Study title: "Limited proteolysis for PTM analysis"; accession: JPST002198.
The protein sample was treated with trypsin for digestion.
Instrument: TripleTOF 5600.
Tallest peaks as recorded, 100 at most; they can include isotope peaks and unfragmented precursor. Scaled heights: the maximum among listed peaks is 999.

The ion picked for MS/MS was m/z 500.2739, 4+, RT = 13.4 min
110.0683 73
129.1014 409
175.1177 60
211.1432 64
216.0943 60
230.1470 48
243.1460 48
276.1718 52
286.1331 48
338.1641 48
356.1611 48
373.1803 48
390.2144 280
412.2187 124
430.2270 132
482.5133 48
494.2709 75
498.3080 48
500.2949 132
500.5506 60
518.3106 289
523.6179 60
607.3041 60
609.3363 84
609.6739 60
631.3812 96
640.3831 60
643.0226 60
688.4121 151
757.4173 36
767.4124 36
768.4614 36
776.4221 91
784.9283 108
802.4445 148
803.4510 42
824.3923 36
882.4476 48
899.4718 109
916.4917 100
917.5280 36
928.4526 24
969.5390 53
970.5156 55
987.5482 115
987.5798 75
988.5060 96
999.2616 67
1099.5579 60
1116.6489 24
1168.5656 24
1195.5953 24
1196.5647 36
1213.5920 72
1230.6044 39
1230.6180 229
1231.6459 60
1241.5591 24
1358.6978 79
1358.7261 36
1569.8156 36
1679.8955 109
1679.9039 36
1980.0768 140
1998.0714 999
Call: ATKEPIKNEANNGLKNTR
How sure: 0.99
Close rivals: none in contention
Precursor mass error: +0.5 ppm; Intensity explained: 69%; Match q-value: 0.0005; Taxon: Escherichia coli; Stretches of unproven order: K3-E4, P5-I6, N8-E9
Fragment annotation:
175.12	y1+
276.17	y2+
390.21	y3+
518.31	y4+
631.38	y5+
688.41	y6+
802.44	y7+
916.49	y8+
987.55	y9+
494.27	y9++
1230.62	y11+
1358.73	y12+
784.93	y14++
523.62	y14+++
609.34	y16+++
643.02	y17+++
482.51	y17++++
430.23	b4+
768.46	b7+
373.18	y3-NH3+
500.29	y4-H2O+
899.47	y8-NH3+
969.54	y9-H2O+
970.52	y9-NH3+
1099.56	y10-NH3+
1213.59	y11-NH3+
607.30	y11-NH3++
776.42	y14-NH3++
1679.90	y15-H2O+
412.22	b4-H2O+
1998.07	parent+
211.14	internal PI
243.15	internal KN
609.67	y16+++ iso1
803.45	y7+ iso1